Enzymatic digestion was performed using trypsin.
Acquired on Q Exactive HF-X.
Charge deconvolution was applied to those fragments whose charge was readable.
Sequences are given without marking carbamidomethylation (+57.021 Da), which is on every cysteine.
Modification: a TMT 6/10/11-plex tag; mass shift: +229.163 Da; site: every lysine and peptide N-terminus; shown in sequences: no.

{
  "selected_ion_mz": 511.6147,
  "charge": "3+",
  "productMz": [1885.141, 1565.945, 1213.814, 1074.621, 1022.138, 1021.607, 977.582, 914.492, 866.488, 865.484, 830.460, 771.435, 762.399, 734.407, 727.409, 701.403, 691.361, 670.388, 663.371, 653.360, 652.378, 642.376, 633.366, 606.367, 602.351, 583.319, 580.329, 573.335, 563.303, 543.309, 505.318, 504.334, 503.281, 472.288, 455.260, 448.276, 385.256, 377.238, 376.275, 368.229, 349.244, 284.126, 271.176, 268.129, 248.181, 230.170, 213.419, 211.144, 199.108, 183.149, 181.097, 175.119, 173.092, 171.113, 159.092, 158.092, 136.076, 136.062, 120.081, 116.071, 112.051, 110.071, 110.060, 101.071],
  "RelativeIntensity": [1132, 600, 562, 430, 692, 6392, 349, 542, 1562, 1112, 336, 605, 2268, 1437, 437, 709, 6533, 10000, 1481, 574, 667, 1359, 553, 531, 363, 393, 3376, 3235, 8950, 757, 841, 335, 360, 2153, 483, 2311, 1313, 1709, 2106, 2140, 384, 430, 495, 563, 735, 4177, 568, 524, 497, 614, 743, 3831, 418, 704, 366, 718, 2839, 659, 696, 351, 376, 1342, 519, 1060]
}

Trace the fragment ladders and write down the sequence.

The precursor ion (m/z 511.6147, charge 3+) has a neutral mass of 1531.822 Da.

y series read C-terminus first; origin at water plus a proton (19.018):
y1 175.119: +156.101 = R
y3 385.256: +210.137 = a gap consistent with L/I + P
y4 472.288: +87.032 = S
y5 573.335: +101.047 = T
y6 670.388: +97.053 = P
y7 771.435: +101.047 = T
Gap from the last y ion to MH+: 761.39 = residues left unassigned

b-ion ladder, read starting at the N-terminus, from a single proton (1.007):
b1 377.238: +376.231 = F with the terminal +229.16
b2 448.276: +71.038 = A
b3 563.303: +115.027 = D
b4 691.361: +128.058 = Q
b5 762.399: +71.038 = A

What the steps support is FADQATPTS[gap 210.137]R; they leave the rest open.

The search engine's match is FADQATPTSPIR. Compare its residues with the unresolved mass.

210.137 Da is PI, whose residues add up to 210.137.
The peptide's calculated mass is 1531.820 Da.

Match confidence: confident
Matched peaks:
- 101.071: imm(Q)
- 120.081: imm(F)
- 158.092: y1-NH3
- 171.113: int. TP-CO
- 173.092: int. AT
- 175.119: y1
- 181.097: int. TP-H2O
- 183.149: int. PI-CO
- 199.108: int. TP
- 211.144: int. PI
- 230.170: cleaved tag
- 271.176: y2-NH3
- 349.244: a1
- 368.229: y3-NH3
- 377.238: b1
- 385.256: y3
- 448.276: b2
- 455.260: y4-NH3
- 472.288: y4
- 563.303: b3
- 573.335: y5
- 652.378: y6-H2O
- 653.360: y6-NH3
- 663.371: a4
- 670.388: y6
- 691.361: b4
- 734.407: a5
- 762.399: b5
- 771.435: y7